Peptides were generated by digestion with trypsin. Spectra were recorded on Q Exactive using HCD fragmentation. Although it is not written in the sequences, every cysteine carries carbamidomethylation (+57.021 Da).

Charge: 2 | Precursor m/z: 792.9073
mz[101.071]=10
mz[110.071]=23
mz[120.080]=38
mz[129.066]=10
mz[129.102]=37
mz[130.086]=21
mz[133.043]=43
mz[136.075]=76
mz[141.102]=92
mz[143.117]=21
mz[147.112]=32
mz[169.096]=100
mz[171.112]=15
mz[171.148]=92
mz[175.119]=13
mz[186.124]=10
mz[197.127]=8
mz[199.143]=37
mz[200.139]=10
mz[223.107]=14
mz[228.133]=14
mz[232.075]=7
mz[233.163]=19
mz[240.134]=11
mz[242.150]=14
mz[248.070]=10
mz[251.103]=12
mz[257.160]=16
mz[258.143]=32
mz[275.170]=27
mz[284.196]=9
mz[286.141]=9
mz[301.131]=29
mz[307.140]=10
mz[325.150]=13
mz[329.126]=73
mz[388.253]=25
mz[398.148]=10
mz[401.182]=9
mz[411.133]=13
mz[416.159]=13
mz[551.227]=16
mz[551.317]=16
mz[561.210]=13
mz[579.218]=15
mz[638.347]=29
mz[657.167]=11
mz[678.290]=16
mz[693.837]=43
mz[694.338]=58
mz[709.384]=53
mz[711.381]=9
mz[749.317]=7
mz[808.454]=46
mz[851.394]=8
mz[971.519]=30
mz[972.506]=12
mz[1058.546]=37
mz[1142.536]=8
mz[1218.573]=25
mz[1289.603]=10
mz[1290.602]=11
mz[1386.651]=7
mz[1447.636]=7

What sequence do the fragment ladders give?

Precursor m/z 792.9073, charge 2+, neutral mass 1583.800 Da.

Take water plus a proton (19.018) as the start and read the y series from the C-terminus:
y1 147.112: +128.094 = K
y2 275.170: +128.058 = Q
y3 388.253: +113.083 = L/I
y4 551.317: +163.064 = Y
y5 638.347: +87.030 = S
y6 709.384: +71.037 = A
y7 808.454: +99.070 = V
y8 971.519: +163.065 = Y
y9 1058.546: +87.027 = S
y10 1218.573: +160.027 = C(+57.02)
y11 1289.603: +71.030 = A
y12 1386.651: +97.048 = P
Beyond the last y ion, up to the whole peptide (MH+): 198.16 = perhaps V + V

That gives (198.16 Da)PACSYVASYLQK; these steps do not settle the rest. Each L may be isoleucine.

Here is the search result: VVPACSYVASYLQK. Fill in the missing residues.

198.16 Da is VV, whose residues add up to 198.137.
Calculated mass 1583.802 Da; observed 1583.800 Da.

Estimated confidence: very high
Explained peaks: 169.096 (internal PA), 141.102 (internal PA-CO), 171.148 (a2), 136.075 (Imm-Y), 329.126 (internal PAC), 694.338 (y12++ 13C), 709.384 (y6), 808.454 (y7), 133.043 (Imm-C(cam)), 693.837 (y12++), 1058.546 (y9), 129.102 (y1-H2O), 199.143 (b2), 147.112 (y1), 258.143 (y2-NH3), 971.519 (y8), 638.347 (y5), 275.170 (y2), 388.253 (y3), 1218.573 (y10), 143.117 (internal VA-CO), 130.086 (y1-NH3), 257.160 (y2-H2O), 678.290 (internal PACSYV), 551.317 (y4), 579.218 (internal PACSY), 171.112 (internal VA), 223.107 (internal SY-CO), 242.150 (internal LQ), 416.159 (internal PACS), 411.133 (internal CSY), 251.103 (internal SY), 1290.602 (y11 13C), 101.071 (Imm-Q), 1289.603 (y11), 248.070 (internal CS), 197.127 (internal VP), 232.075 (internal AC), 1386.651 (y12)